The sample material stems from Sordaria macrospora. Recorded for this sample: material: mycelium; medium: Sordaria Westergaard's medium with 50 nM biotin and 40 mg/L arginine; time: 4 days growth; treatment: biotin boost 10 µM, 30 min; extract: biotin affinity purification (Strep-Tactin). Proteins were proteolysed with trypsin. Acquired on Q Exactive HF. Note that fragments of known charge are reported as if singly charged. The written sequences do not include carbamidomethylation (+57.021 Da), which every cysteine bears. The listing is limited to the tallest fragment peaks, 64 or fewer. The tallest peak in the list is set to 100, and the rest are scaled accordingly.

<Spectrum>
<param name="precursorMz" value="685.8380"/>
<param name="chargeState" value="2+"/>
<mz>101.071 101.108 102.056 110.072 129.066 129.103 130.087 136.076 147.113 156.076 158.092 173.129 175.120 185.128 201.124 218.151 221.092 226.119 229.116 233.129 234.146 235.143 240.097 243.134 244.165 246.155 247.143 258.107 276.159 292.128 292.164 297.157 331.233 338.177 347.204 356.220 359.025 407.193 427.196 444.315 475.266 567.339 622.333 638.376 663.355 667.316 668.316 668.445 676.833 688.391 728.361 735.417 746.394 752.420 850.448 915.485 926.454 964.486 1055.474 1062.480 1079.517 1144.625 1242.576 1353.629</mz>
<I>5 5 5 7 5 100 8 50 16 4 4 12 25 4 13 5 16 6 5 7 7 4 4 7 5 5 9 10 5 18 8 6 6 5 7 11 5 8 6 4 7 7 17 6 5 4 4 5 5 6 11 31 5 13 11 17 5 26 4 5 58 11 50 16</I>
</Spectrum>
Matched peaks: 175.120 y1 +R, 246.155 y2 +A, 347.204 y3 +T, 475.266 y4 +Q, 622.333 y5 +F, 735.417 y6 +L, 850.448 y7 +D, 964.486 y8 +N, 1079.517 y9 +D, 1242.576 y10 +Y, 292.164 b2 +KY, 407.193 b3 +D, 158.092 y1-NH3, 1062.480 y9-NH3, 101.108 a1, 676.833 parent-H2O++, 101.071 immonium Q, 136.076 immonium Y
Match: KYDNDLFQTAR
P(correct): 99%
Modifications: none
Matched intensity: 42%
Cleavages seen: 10 of 10
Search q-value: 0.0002